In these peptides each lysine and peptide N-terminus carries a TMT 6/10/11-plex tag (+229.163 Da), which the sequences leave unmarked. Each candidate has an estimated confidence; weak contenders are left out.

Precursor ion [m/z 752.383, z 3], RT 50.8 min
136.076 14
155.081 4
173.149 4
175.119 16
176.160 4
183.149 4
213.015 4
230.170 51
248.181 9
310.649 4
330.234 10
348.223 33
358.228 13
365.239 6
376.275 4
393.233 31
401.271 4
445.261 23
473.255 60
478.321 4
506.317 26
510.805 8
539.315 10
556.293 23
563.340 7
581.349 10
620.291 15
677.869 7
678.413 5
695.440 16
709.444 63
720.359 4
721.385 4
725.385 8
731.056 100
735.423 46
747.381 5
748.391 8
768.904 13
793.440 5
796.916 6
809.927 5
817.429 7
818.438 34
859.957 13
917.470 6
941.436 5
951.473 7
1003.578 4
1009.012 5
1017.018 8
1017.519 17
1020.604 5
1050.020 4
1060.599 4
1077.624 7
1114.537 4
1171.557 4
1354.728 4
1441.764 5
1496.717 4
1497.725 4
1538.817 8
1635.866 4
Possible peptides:
* QDM[+15.9949]PPSGGYGPIDYKR (0.99)
Modified residues: oxidation on M3; Elemental formula: C94[13C]8H157N23[15N]2O30S; Monoisotopic mass: 2254.1458 Da; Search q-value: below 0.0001; From protein: NADH dehydrogenase [ubiquinone] 1 alpha subcomplex subunit 13 (YJEFN3, A0A9L0SXE6); Location: 8-23; Organism: Equus caballus; Order taken from the database: G7-Y9, P11-D13, Y14-K15
Fragment matches:
immonium Y: 136.08
y1: 175.12
tag ion: 230.17
a1: 330.23
y3^2+: 348.22
b1: 358.23
a2: 445.26
b2: 473.26
y6^2+: 510.81
y7^2+: 539.32
b3-CH4SO: 556.29
b3: 620.29
y10^2+: 677.87
y3-NH3: 678.41
y3: 695.44
y11^2+: 721.39
p-CH4SO^3+: 731.06
y4-NH3: 793.44
y13-NH3^2+: 809.93
y13^2+: 818.44
b8-CH4SO: 951.47
y6-NH3: 1003.58
y6: 1020.60
y7-NH3: 1060.60
y7: 1077.62
b9-CH4SO: 1114.54
b10-CH4SO: 1171.56
y10: 1354.73
y11: 1441.76
b13-CH4SO: 1496.72
b13-CH4SO 13C: 1497.73
y12: 1538.82
y13: 1635.87

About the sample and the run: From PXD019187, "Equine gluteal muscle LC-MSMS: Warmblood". The sample is from Equus caballus. Sample conditions: strain: Warmblood; material: gluteus medius muscle; mixed groups: myofibrillar myopathy and control horses in one TMT10 set; extract: RIPA buffer protein extract, tryptic peptides. Protein cleavage by trypsin. Note that the instrument was Q Exactive HF.